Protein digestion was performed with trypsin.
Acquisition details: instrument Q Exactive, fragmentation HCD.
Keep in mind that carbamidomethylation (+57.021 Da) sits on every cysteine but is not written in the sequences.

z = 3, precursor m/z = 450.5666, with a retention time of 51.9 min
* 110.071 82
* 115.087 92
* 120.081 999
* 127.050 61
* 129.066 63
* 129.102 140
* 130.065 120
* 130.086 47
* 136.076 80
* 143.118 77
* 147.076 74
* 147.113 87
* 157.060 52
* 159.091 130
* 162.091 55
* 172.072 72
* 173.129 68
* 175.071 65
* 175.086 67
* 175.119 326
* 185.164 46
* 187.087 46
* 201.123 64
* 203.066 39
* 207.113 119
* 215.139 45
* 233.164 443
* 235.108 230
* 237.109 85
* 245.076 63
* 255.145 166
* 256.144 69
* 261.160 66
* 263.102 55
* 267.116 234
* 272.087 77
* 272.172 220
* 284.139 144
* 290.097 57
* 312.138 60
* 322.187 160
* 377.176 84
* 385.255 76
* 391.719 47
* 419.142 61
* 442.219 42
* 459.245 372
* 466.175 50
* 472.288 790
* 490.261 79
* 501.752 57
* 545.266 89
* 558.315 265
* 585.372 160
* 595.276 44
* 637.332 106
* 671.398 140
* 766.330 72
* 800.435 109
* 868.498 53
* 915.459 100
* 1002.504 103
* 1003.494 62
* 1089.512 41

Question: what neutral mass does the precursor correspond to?
1348.678 Da, which is the difference m/z − 1.00728 multiplied by 3.

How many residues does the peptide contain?
Number of residues: 11.

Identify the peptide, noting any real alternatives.
1. IFSSDELVHFR (99%)

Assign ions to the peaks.
110.071 Imm-H, 120.081 Imm-F, 147.076 int(SS-CO), 157.060 int(SS-H2O), 175.071 int(SS), 175.119 y1, 203.066 int(SD), 207.113 int(FS-CO), 233.164 a2, 235.108 int(FS), 245.076 int(DE), 261.160 b2, 272.087 int(SSD-H2O), 290.097 int(SSD), 322.187 y2, 391.719 y6-H2O^2, 419.142 int(SSDE), 442.219 y3-NH3, 459.245 y3, 501.752 y8^2, 545.266 y9^2, 558.315 y4, 671.398 y5, 800.435 y6, 915.459 y7, 1002.504 y8

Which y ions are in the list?
y1, y2, y3, y4, y5, y6, y7, y8 and y9.